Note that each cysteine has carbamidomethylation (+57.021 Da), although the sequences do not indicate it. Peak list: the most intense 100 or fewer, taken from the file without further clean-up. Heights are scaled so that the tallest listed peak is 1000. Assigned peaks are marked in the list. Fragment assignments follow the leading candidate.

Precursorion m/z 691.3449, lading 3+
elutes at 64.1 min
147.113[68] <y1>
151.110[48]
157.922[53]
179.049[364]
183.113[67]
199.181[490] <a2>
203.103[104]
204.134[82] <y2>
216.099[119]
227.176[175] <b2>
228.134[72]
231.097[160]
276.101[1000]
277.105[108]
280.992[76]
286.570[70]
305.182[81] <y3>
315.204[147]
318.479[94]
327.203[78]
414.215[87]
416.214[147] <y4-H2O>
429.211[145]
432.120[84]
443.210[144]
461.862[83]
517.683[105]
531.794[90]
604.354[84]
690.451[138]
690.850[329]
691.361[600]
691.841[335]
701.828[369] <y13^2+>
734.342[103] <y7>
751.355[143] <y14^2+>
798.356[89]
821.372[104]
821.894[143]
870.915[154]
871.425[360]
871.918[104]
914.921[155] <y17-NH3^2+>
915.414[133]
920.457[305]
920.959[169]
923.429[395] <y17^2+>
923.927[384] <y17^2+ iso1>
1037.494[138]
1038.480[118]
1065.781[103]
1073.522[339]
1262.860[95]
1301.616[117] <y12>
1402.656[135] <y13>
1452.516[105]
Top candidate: LLNTEVTTTDHLENGETGK (0.90)
Elemental formula: C86H142N24O35
Calculated monoisotopic mass: 2071.0069 Da
Explained intensity: 28%
Bonds covered: 8 of 18
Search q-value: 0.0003
Taxon: Mus musculus
Precursor neutral mass: 2071.013 Da
Order not shown by the fragments: N3-E5, T8-L12, E13-E16

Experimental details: Sample source (organism): Mus musculus. The digestion used trypsin. Acquired on Q Exactive with HCD.